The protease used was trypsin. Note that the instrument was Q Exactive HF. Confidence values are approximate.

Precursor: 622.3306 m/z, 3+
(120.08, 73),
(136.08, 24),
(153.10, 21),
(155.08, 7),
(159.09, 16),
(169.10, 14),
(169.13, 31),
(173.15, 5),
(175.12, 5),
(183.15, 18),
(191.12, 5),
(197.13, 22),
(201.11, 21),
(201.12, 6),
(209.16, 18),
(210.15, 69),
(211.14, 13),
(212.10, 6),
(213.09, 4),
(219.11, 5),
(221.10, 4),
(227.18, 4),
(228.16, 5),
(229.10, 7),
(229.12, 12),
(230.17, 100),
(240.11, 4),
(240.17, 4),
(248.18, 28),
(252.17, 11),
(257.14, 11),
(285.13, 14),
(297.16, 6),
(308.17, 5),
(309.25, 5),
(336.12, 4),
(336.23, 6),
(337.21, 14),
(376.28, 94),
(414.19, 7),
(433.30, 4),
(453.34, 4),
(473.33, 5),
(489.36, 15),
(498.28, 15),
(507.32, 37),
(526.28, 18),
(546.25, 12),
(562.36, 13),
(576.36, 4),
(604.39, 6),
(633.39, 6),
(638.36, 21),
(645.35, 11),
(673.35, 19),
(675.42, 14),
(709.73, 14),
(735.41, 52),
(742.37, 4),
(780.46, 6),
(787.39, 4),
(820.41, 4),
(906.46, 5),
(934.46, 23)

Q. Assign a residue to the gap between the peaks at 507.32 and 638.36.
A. The gap amounts to 131.04; the matching residue is methionine (M) at residue mass 131.04.

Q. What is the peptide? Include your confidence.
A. FAGLHFFNPVPMMK(+229.16) 0.99

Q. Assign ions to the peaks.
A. 120.08 imm(F) | 191.12 a2 | 219.11 b2 | 230.17 whole tag | 308.17 GLH internal | 376.28 y1 | 498.28 a5 | 507.32 y2 | 526.28 b5 | 546.25 HFFN internal | 638.36 y3 | 645.35 a6 | 673.35 b6 | 735.41 y4 | 820.41 b7 | 906.46 a8 | 934.46 b8